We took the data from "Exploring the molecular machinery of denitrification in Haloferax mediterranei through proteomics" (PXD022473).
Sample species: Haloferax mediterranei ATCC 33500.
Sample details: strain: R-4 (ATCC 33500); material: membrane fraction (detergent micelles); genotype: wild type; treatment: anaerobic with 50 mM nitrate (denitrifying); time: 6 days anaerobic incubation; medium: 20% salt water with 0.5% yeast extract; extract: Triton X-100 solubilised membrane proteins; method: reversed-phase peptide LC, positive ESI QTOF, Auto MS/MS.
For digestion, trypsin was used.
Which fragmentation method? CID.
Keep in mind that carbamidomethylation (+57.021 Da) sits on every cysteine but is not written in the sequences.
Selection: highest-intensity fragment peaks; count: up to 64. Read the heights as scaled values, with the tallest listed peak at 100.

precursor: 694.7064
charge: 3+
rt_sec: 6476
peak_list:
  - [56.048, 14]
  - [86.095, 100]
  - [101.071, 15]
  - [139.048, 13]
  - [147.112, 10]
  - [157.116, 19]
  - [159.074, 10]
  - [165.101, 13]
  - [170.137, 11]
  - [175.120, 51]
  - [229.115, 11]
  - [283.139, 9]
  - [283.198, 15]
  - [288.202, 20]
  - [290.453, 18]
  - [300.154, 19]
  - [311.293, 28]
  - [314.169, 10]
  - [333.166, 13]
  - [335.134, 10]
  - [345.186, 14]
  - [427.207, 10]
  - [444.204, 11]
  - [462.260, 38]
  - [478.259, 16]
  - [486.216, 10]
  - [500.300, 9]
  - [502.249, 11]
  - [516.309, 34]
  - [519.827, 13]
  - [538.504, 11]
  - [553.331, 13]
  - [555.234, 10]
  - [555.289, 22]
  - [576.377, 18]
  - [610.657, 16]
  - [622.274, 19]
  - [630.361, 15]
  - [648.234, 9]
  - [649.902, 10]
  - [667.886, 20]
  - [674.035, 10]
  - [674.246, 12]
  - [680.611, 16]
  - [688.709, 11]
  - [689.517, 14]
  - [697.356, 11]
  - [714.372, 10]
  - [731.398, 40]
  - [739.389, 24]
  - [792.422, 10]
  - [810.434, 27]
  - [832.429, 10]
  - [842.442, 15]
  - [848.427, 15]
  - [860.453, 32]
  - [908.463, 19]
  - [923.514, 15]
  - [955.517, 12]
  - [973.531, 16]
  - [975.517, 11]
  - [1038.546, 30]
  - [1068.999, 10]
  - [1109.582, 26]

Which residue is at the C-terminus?
Arginine, R.

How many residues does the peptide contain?
It contains 19 residues.

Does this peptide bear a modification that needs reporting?
No, there is none to report.

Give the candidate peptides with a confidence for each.
1. LPQTLGEALDALETNEVLR, confident

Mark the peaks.
imm(L/I) 86.095; y1+ 175.120; y6+ 731.398; y4+ 516.309; y7+ 860.453; b10+ 1038.546; b8+ 810.434; b11+ 1109.582; b7+ 739.389; y2+ 288.202; internal-LGE 300.154; y8-H2O++ 478.259; y8+ 973.531; b9+ 923.514; y5+ 630.361; imm(Q) 101.071; y7-H2O+ 842.442; b5+ 553.331; y8-H2O+ 955.517; parent-H2O+++ 688.709; internal-EAL 314.169; y6-NH3+ 714.372; b8-H2O+ 792.422